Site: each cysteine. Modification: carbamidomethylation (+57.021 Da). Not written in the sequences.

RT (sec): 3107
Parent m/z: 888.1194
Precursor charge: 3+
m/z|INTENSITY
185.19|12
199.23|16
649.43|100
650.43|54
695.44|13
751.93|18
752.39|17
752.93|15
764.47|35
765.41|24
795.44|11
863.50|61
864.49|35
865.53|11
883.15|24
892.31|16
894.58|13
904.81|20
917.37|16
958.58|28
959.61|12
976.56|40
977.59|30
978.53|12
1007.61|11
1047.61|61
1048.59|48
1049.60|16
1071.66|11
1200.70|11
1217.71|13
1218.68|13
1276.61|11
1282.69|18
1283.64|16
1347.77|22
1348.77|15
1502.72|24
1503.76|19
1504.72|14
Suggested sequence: LIGMDQHVLSGMYGIAIVDPANGYK, firm
Mods: none | Formula: C119H188N30O35S2 | Matched intensity: 71% | From protein: Copper-containing nitrite reductase (Nmar_1667, A9A1P8) | Position in protein: 178-202 | Organism: Nitrosopumilus maritimus | Observed mass: 2661.336 Da | Order not fixed by the main ion series: L1-H7, L9-M12, P20-K25
Marked peaks: 199.23 [a2] | 649.43 [y6] | 650.43 [y6 13C] | 751.93 [b14(2+)] | 764.47 [y7] | 795.44 [b7] | 863.50 [y8] | 864.49 [y8 13C] | 894.58 [b8] | 958.58 [y9-18] | 959.61 [y9-18 13C] | 976.56 [y9] | 977.59 [y9 13C] | 1007.61 [b9 or b19(2+)] | 1047.61 [y10] | 1048.59 [y10 13C] | 1200.70 [y12-17] | 1217.71 [y12] | 1282.69 [b12] | 1283.64 [b12 13C] | 1502.72 [b14] | 1503.76 [b14 13C]

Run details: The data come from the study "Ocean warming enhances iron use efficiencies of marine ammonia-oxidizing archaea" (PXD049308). The sample was obtained from Nitrosopumilus maritimus SCM1. Conditions of this sample: strain: SCM1; material: whole cells; medium: trace metal clean medium with 1 mM ammonia. Enzymatic digestion was performed using trypsin. The mass spectrometer was Orbitrap Fusion. Expect fragment mass errors of up to 0.5 m/z.